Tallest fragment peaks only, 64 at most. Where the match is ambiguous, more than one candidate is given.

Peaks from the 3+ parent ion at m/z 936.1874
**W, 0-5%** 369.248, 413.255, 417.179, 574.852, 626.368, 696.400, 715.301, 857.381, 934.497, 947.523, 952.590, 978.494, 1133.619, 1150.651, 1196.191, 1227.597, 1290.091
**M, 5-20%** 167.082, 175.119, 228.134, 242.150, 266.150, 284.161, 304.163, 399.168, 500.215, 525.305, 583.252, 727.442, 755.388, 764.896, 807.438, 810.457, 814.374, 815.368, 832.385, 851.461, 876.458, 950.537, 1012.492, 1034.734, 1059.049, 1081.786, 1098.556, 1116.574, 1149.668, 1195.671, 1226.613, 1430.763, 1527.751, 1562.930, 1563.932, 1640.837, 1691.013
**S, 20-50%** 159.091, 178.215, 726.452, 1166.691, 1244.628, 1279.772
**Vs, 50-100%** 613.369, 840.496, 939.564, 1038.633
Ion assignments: y(1) +R = 175.119 | y(2) +E = 304.163 | y(5) +PIV = 613.369 | y(6) +L = 726.452 | y(7) +N = 840.496 | y(8) +V = 939.564 | y(9) +V = 1038.633 | y(10) +Q = 1166.691 | y(11) +L = 1279.772 | y(14) +PSV = 1562.930 | b(3) +ETW = 417.179 | b(7) = 832.385 | b(10) +GKV = 1116.574 | b(11) +Q = 1244.628 | b(17)²⁺ = 934.497 | y(10)-NH3 = 1149.668 | b(3)-H2O = 399.168 | b(4)-H2O = 500.215 | b(6)-H2O = 715.301 | b(7)-H2O = 814.374 | b(7)-NH3 = 815.368 | b(10)-H2O = 1098.556 | b(11)-H2O = 1226.613 | b(11)-NH3 = 1227.597 | b(14)-H2O²⁺ = 755.388 | b(16)-NH3²⁺ = 876.458 | int VQ = 228.134 | int LQ = 242.150 | int PSV-H2O = 266.150 | int PSV = 284.161 | int PSVLQ = 525.305 | immonium W = 159.091 | y(14) M+1 = 1563.932
First choice: ETWTTNVGKVQPSVLQVVNLPIVER
P(correct): 99%
Modifications: none | Formula: C126H208N34O38 | Intensity explained: 76% | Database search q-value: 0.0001

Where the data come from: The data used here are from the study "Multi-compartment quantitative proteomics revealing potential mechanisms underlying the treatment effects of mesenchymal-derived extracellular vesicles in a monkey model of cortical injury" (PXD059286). Material from Macaca mulatta was analysed. High Select depletion of abundant plasma proteins, detergent-cocktail extraction, precipitation and on-pellet trypsin digestion (SEPOD); nano-LC on 65 cm CSH C18 column, 180 min gradient, Orbitrap Fusion Lumos DDA, 240k MS1, HCD MS2 in Orbitrap. Sample details: material: depleted plasma; health: cortical injury of primary motor cortex; time: 14 days after injury (before second infusion). Protease: trypsin. Spectra were acquired by HCD fragmentation; the instrument was Orbitrap Fusion Lumos.